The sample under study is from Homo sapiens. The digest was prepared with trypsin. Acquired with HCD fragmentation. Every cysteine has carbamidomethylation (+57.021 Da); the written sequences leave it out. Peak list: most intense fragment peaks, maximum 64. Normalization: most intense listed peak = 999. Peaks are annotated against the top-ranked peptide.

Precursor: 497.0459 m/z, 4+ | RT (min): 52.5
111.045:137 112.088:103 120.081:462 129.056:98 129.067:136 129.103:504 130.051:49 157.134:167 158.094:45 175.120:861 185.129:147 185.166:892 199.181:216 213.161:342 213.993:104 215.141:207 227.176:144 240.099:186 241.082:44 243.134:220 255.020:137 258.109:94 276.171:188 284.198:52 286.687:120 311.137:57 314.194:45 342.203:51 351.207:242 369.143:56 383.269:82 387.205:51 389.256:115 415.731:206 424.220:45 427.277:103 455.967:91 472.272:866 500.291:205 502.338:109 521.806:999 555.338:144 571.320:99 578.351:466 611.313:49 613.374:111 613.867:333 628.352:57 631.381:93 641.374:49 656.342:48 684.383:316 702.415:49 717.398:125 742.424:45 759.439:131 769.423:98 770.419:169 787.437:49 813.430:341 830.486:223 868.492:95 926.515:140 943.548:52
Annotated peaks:
  175.120 y1 +R
  286.687 y4++ +QLR
  351.207 y5++ +E
  415.731 y6++ +E
  472.272 y7++ +I
  521.806 y8++ +V
  613.867 y10++ +AL
  742.424 y12++ +EQ
  613.374 y15+++ +KLL
  276.171 b2 +FK
  389.256 b3 +L
  502.338 b4 +L
  631.381 b5 +E
  759.439 b6 +Q
  830.486 b7 +A
  943.548 b8 +L
  578.351 b10++ +VI
  158.094 y1-NH3
  314.194 y2-NH3
  427.277 y3-NH3
  555.338 y4-NH3
  684.383 y5-NH3
  342.203 y5-H2O++
  813.430 y6-NH3
  926.515 y7-NH3
  157.134 AL-CO internal
  185.129 AL internal
  185.166 LV-CO internal
  199.181 LL-CO internal
  213.161 LV internal
  215.141 LE-CO internal
  227.176 LL internal
  240.099 EQ-H2O internal
  243.134 LE internal
  258.109 EQ internal
  284.198 ALV internal
  112.088 immonium R-NH3
  120.081 immonium F
Proposed peptides:
  FKLLEQALVIEEQLRR [very high, 99%]
Elemental formula: C90H153N25O25 | Mass error: +3.8 ppm | Explained intensity: 78% | Cleavages seen: 13 of 15